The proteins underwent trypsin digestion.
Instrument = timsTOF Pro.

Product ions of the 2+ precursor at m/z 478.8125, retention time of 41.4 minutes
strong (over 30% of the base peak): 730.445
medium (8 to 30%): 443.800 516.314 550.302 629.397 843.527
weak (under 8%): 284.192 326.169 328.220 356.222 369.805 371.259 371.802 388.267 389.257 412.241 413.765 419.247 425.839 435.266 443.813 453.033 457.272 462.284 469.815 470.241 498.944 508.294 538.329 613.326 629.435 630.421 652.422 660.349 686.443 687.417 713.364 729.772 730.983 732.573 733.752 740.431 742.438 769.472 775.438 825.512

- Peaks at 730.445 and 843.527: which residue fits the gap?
  Gap: 113.082 | Match: leucine or isoleucine (L/I) | Residue mass: 113.084

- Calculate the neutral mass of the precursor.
  Take the m/z, subtract 1.00728, multiply what remains by 2, and you get 955.610 Da.

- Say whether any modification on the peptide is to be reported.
  No reportable modification.

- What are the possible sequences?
  ILTLELVR
Conf.: firm

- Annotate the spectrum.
  y6 730.45
y5 629.40
y7 843.53
y4 516.31
y7-H2O 825.51
b3 328.22

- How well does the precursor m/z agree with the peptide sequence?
  The error is +4.0 ppm relative to the theoretical m/z of 478.8106.

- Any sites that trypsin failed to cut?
  Missed sites: 0.

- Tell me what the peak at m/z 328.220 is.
  At m/z 328.220: b3, corresponding to the first 3 residues (ILT), charge 1+.